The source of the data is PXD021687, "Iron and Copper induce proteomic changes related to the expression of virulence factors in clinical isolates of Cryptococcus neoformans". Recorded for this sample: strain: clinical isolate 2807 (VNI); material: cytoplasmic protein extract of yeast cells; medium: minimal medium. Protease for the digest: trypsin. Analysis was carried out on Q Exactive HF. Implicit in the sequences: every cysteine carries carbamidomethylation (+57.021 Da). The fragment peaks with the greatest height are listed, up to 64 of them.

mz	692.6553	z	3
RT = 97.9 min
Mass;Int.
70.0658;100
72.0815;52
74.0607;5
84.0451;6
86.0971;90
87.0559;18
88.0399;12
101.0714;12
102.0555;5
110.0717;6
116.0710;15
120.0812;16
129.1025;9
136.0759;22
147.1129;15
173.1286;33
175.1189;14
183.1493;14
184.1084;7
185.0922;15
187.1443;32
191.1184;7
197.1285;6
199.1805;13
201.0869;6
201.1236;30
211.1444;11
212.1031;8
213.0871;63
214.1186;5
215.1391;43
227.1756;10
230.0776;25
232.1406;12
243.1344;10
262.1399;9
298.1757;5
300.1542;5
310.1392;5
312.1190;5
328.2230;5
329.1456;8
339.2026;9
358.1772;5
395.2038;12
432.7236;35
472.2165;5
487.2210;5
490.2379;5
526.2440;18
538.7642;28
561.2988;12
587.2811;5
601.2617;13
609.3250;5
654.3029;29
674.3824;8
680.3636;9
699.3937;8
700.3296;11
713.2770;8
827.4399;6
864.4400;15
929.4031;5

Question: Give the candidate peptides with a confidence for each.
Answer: {"NPPYEVNDAPDPLQMYGR": 0.99}

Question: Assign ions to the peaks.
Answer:
70.0658	immonium P
72.0815	immonium V
84.0451	immonium E-H2O
86.0971	immonium L/I
87.0559	a1
88.0399	immonium D
101.0714	immonium Q
102.0555	immonium E
136.0759	immonium Y
175.1189	y1
183.1493	int(PL-CO)
184.1084	a2
185.0922	int(PD-CO)
211.1444	int(PL)
212.1031	b2
213.0871	int(PD)
214.1186	int(VN)
230.0776	int(ND)
232.1406	y2
310.1392	int(PDP)
329.1456	int(VND)
339.2026	int(PLQ)
358.1772	int(PPY)
395.2038	y3
432.7236	y7(2+)
472.2165	b4
487.2210	int(PPYE)
490.2379	y8(2+)
526.2440	y4
538.7642	y9(2+)
601.2617	b5
654.3029	y5
700.3296	b6
864.4400	y7
929.4031	b8

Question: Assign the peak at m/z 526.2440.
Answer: Peak at m/z 526.2440, assigned y4: the last 4 residues (MYGR), charge 1+.